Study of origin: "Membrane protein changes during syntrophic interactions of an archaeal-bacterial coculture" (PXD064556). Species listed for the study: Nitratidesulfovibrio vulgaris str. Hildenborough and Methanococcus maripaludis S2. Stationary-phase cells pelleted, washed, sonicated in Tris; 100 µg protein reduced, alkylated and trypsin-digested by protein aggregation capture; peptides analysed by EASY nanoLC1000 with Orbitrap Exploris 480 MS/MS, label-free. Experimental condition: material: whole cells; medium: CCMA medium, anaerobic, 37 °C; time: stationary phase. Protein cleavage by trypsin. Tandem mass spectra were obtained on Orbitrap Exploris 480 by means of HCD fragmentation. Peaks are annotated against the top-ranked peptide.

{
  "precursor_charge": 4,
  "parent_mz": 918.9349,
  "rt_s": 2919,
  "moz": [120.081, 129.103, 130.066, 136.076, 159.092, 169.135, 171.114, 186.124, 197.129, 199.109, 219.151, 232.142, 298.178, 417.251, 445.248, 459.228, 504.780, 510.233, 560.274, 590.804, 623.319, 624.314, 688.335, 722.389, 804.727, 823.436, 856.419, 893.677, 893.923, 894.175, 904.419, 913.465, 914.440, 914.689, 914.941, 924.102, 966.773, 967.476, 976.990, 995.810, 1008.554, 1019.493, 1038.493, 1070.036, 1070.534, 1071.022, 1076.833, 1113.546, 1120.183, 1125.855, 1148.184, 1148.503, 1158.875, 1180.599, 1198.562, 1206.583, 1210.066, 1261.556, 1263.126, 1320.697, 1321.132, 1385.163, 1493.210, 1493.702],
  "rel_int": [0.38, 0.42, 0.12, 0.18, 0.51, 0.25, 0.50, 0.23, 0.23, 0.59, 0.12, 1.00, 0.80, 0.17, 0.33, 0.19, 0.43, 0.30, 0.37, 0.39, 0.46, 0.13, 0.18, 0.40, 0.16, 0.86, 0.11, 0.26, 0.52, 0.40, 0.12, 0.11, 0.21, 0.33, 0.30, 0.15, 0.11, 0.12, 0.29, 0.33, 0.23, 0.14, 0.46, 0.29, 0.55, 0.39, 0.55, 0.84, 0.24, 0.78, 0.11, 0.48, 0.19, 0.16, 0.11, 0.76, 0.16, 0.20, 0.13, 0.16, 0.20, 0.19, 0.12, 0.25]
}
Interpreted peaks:
- y2 +GR, 232.142
- y4 +YD, 510.233
- y5 +L, 623.319
- y6 +V, 722.389
- y7 +T, 823.436
- y9 +GK, 1008.554
- y9^2, 504.780
- y11 +GD, 1180.599
- y11^2, 590.804
- y18^2, 976.990
- y19^2 +W, 1070.036
- y20^2 +S, 1113.546
- y21^2 +W, 1206.583
- y21^3, 804.727
- y22^2 +I, 1263.126
- y24^2 +ED, 1385.163
- y26^2 +SE, 1493.210
- y26^3, 995.810
- y27^3 +A, 1019.493
- y28^3 +G, 1038.493
- y29^3 +D, 1076.833
- y30^3 +F, 1125.855
- y31^3 +V, 1158.875
- y32^4 +P, 893.677
- b2 +TP, 199.109
- b3 +V, 298.178
- b4 +F, 445.248
- b5 +D, 560.274
- b7 +GA, 688.335
- b9 +SE, 904.419
- b12 +EDI, 1261.556
- a2, 171.114
- a4, 417.251
- precursor-H2O^4, 914.440
- precursor-NH3^4, 914.689
- int(PV-CO), 169.135
- int(GK), 186.124
- int(PV), 197.129
- int(PVFD), 459.228
- Imm-F, 120.081
- Imm-Y, 136.076
- Imm-W, 159.092
- y32^4 M+1, 893.923
- y32^4 M+2, 894.175
- precursor-NH3^4 M+1, 914.941
- y19^2 M+1, 1070.534
- y26^2 M+1, 1493.702
Assignment: TPVFDGASEEDIWSWIERAGMDGDGKTVLYDGR - 0.99
Precursor mass error: +7.3 ppm
Matched intensity: 84%
Bond coverage: 20 of 32
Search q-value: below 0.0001
Order taken from the database: S8-E9, E10-D11, I16-D22, G23-D24, G25-K26, Y30-D31, G32-R33